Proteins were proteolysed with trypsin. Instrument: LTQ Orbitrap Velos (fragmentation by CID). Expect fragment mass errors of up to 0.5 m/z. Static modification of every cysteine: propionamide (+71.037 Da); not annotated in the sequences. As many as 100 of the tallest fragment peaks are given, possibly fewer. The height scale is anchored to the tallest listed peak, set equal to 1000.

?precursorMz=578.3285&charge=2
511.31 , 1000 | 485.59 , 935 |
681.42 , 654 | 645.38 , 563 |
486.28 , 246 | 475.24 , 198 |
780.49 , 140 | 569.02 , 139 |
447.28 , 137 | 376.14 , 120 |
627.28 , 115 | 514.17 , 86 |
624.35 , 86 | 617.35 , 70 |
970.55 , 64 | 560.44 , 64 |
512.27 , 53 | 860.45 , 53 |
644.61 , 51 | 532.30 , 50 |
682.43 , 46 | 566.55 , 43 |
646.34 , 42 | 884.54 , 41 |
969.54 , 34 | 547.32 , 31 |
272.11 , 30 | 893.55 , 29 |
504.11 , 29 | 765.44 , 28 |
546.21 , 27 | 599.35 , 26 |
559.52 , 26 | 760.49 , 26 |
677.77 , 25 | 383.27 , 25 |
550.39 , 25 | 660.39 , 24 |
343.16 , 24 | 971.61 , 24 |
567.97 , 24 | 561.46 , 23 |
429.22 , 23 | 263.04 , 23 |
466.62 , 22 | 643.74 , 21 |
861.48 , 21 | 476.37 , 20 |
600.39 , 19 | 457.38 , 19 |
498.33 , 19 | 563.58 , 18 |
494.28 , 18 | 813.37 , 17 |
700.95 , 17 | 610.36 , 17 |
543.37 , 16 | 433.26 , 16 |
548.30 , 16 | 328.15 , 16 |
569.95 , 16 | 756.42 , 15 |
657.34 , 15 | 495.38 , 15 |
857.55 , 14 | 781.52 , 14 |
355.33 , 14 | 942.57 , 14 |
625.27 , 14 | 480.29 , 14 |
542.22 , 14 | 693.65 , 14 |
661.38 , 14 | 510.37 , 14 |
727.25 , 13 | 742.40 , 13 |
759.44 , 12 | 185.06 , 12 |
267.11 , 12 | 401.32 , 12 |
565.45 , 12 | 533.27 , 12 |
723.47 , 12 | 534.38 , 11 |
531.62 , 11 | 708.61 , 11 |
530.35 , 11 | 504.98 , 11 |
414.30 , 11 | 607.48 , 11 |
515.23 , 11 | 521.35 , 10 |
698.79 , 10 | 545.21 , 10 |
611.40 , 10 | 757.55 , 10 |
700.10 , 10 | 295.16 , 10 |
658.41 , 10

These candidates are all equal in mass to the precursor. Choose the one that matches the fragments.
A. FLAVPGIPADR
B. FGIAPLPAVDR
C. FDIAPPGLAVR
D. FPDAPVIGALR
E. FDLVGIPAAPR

Answer: E
Matched b and y ion counts: 2 for A, 4 for B, 9 for C, 2 for D and 18 for E.

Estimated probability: 99%
Fragment ions: 263.04 is b(2) | 272.11 is y(2) | 343.16 is y(3) | 376.14 is b(3) | 447.28 is a(4) or y(9)²⁺ | 475.24 is b(4) | 476.37 is b(4) iso1 | 511.31 is y(5) | 512.27 is y(5) iso1 | 514.17 is b(5)-H2O | 515.23 is b(5)-H2O iso1 | 532.30 is b(5) | 533.27 is b(5) iso1 | 569.02 is prec-H2O²⁺ | 617.35 is a(6) | 624.35 is y(6) | 625.27 is y(6) iso1 | 627.28 is b(6)-H2O | 645.38 is b(6) | 646.34 is b(6) iso1 | 681.42 is y(7) | 682.43 is y(7) iso1 | 780.49 is y(8) | 781.52 is y(8) iso1 | 884.54 is b(9) | 893.55 is y(9)